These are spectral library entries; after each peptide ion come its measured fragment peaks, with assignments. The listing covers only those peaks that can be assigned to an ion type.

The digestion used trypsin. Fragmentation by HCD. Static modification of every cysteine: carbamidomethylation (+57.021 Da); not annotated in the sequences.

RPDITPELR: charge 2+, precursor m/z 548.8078
84.045 -> I=7 "immonium E-H2O"
86.097 -> I=77 "immonium L/I"
102.055 -> I=4 "immonium E"
112.087 -> I=13 "immonium R-NH3"
157.108 -> I=16 "y1-H2O"
158.092 -> I=12 "y1-NH3"
175.119 -> I=47 "y1"
213.085 -> I=4 "internal-PD"
237.134 -> I=5 "b2-NH3"
254.161 -> I=10 "b2"
271.175 -> I=10 "y2-NH3"
288.202 -> I=100 "y2"
369.187 -> I=25 "b3"
482.271 -> I=4 "b4"
497.272 -> I=6 "y4-NH3"
539.804 -> I=9 "prec-H2O(2+)"
540.296 -> I=32 "prec-NH3(2+)"
583.321 -> I=6 "b5"
728.429 -> I=18 "y6"
781.418 -> I=8 "a7"
792.387 -> I=5 "b7-NH3"
809.413 -> I=29 "b7"
826.427 -> I=4 "y7-NH3"
843.455 -> I=8 "y7"
922.495 -> I=5 "b8"
940.508 -> I=14 "y8"
Match probability: 99%